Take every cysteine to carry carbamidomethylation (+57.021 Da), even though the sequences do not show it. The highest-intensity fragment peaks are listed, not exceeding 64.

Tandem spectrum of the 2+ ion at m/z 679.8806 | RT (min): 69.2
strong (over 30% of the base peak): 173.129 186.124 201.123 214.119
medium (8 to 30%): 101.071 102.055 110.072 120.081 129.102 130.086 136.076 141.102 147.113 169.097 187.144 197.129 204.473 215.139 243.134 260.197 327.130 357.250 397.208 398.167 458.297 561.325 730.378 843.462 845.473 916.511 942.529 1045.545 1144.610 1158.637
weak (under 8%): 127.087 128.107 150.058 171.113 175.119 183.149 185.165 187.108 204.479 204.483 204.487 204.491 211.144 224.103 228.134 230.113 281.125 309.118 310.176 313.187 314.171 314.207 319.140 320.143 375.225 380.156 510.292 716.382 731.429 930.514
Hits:
- TVLEANGISVDLK 99%
Formula: C59H103N15O21 | Mass error: +1.0 ppm | Matched intensity: 36% | Bonds covered: 9 of 12 | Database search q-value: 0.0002 | Residues the ladder does not order: T1-V2, G7-I8, S9-V10
Ions assigned: imm. E 102.055 | y1-H2O 129.102 | y1-NH3 130.086 | y1 147.113 | a2 173.129 | b2 201.123 | y2 260.197 | int(LEA) 314.171 | b3 314.207 | y3 375.225 | y5 561.325 | y7 731.429 | y8 845.473 | y9 916.511 | y10 1045.545 | y11 1158.637

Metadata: Proteins were proteolysed with trypsin. Instrument | Q Exactive.